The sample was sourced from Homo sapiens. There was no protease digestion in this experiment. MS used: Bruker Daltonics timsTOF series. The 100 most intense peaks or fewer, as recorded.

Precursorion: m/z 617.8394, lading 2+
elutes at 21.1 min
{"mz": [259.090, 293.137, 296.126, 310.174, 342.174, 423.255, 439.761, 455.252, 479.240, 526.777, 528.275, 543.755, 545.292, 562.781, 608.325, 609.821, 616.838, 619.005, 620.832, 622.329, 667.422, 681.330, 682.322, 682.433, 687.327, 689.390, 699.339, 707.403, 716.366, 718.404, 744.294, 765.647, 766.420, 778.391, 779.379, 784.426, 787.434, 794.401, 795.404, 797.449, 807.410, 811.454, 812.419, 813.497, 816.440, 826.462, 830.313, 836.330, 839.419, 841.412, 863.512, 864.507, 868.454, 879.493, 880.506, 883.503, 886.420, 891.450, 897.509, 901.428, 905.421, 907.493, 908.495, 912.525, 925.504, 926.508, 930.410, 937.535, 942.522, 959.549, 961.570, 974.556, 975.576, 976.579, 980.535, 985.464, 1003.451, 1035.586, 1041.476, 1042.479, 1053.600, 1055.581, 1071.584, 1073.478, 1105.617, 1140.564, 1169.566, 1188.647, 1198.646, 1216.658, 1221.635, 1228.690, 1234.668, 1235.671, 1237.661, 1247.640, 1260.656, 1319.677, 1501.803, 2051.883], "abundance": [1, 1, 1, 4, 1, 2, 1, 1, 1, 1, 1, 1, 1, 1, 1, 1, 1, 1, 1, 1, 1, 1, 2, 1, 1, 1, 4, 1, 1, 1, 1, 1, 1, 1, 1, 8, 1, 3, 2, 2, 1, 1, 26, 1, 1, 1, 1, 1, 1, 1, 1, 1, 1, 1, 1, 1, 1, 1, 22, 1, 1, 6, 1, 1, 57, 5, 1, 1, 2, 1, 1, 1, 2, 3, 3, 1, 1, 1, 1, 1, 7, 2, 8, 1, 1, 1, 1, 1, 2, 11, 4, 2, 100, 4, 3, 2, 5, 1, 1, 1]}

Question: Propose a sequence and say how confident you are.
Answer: EEIRGGGLLKY
Reliability: 0.99
Other possibilities: none close

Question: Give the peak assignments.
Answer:
ion	m/z
parent	1234.668
b9	925.504
b8	812.419
a9	897.509
a8	784.426
b10	1053.600
b9-H2O	907.493
b9 M+1	926.508
b7	699.339
y2	310.174
parent M+1	1235.671
b8-H2O	794.401
y9	976.579
b8-H2O M+1	795.404
y3	423.255
y8	863.512
b4	528.275
y10	1105.617
y7	707.403
b10-H2O	1035.586
b2	259.090
y9-NH3	959.549
y8 M+1	864.507
b9-H2O M+1	908.495
b7-H2O	681.330

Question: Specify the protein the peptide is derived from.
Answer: Terminal nucleotidyltransferase 5A (TENT5A, Q96IP4), residues 286 to 296 (shared; other genes: 3).

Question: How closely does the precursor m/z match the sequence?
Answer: With a calculated m/z of 617.8431, the error comes to -6.1 ppm.

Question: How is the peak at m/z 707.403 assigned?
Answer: m/z 707.403 is labelled y7, which refers to the last 7 residues (GGGLLKY), charge 1+.

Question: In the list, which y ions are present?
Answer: y2, y3, y7, y8, y9 and y10.